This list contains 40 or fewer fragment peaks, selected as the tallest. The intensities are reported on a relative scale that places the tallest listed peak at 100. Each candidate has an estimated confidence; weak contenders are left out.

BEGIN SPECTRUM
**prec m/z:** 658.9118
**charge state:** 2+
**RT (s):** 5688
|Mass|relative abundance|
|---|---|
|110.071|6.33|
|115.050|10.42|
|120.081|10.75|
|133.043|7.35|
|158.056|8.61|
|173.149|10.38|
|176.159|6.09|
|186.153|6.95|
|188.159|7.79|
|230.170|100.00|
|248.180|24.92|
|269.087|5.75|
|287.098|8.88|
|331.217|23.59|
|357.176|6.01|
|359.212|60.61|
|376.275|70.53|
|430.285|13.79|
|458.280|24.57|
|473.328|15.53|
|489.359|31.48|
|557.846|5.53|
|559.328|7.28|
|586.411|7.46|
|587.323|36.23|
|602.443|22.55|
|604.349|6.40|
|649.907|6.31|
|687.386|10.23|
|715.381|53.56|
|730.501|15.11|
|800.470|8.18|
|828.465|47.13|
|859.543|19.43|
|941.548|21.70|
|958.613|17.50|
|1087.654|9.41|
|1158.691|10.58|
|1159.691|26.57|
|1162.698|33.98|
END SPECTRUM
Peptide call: (+229.16)-EVEQLIK(+229.16) (high, 99%)
Formula: C54[13C]8H107N11[15N]2O17
Error: -2.0 ppm
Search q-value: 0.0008
Precursor neutral mass: 1315.809 Da
Stretches of unproven order: none
Identified fragments: whole tag (230.170), y1 (376.275), b1 (359.212), b4 (715.381), b5 (828.465), b3 (587.323), y2 (489.359), b2 (458.280), a1 (331.217), y3 (602.443), b6 (941.548), y5 (859.543), y6 (958.613), y4 (730.501), a2 (430.285), a4 (687.386), a5 (800.470), a3 (559.328), precursor-H2O 2+ (649.907), int VEQ (357.176)

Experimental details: Sample origin: Mus musculus. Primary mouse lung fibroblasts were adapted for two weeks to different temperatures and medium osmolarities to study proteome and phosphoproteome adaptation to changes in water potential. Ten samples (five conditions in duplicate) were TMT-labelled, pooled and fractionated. Sample details: material: primary lung fibroblasts; tmt channels: control, hypoosmotic, hyperosmotic, low temperature, high temperature (duplicates) mixed in one run. Proteolysis was carried out with trypsin. Tandem mass spectra were obtained on Q Exactive by means of HCD fragmentation.